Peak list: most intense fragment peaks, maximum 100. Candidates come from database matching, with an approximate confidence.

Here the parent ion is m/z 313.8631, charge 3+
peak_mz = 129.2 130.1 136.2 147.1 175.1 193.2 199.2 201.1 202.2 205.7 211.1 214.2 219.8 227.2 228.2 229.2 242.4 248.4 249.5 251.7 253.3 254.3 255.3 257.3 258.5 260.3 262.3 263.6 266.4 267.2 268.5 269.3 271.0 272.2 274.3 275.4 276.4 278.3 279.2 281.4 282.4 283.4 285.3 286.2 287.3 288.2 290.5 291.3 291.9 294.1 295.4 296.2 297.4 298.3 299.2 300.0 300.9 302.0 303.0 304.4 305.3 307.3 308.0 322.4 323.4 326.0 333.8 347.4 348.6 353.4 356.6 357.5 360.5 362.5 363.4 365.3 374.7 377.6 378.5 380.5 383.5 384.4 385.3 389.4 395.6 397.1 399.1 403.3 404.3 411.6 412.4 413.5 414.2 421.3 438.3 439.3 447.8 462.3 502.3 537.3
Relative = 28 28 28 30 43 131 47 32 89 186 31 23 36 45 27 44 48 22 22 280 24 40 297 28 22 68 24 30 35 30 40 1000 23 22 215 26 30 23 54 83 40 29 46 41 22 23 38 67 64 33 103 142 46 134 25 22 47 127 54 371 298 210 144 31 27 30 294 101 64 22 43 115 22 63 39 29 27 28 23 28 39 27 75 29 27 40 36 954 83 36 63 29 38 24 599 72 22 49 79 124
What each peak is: 175.1 y1, 274.3 y2, 403.3 y3, 202.2 y3++, 502.3 y4, 251.7 y4++, 438.3 b4, 537.3 b5, 269.3 b5++, 333.8 b6++, 404.3 y3 M+1, 439.3 b4 M+1
Plausible peptides:
* ARPIVEVR - 99%
Chemical formula: C41H74N14O11 | Monoisotopic mass: 938.5661 Da | Share of listed intensity explained: 43% | Cleavages seen: 4 of 7 | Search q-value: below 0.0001 | Observed mass: 938.567 Da | Order not fixed by the main ion series: A1-I4

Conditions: The sample is from Magallana gigas. Recorded for this sample: material: gill mitochondria; extract: phosphoprotein-enriched mitochondrial proteins. Protease used: trypsin. Fragment tolerance: 0.5 m/z.